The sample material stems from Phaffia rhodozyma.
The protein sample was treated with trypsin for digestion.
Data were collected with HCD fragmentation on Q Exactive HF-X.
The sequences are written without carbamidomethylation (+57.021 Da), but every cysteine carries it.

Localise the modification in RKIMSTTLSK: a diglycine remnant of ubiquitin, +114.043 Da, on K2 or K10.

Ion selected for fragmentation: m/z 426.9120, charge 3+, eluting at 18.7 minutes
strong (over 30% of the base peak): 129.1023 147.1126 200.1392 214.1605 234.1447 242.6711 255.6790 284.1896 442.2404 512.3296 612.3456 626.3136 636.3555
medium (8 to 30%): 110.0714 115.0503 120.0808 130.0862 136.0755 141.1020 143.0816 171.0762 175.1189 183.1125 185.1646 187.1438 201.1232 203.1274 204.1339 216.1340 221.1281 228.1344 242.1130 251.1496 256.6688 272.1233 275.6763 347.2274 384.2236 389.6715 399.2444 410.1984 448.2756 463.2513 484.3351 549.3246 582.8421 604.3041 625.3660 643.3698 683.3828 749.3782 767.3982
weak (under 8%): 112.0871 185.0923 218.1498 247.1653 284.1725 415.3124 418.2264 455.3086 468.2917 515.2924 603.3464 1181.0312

The fragment evidence, y1 at 147.1126, y2 at 234.1447 and y6 at 636.3555, agrees with K2 but not with K10. The answer is K2, corresponding to RK[GG]IMSTTLSK.

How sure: 0.99
Peak annotations: y6 (636.3555) | y2 (234.1447) | y1-H2O (129.1023) | y1 (147.1126) | b3 (512.3296) | a3 (484.3351) | y5 (549.3246) | y3 (347.2274) | y4 (448.2756) | y1-NH3 (130.0862) | y7 (767.3982) | y7-H2O (749.3782) | b4 (643.3698) | b3 2+ (256.6688) | y2-H2O (216.1340) | b2 (399.2444) | imm R-NH3 (112.0871)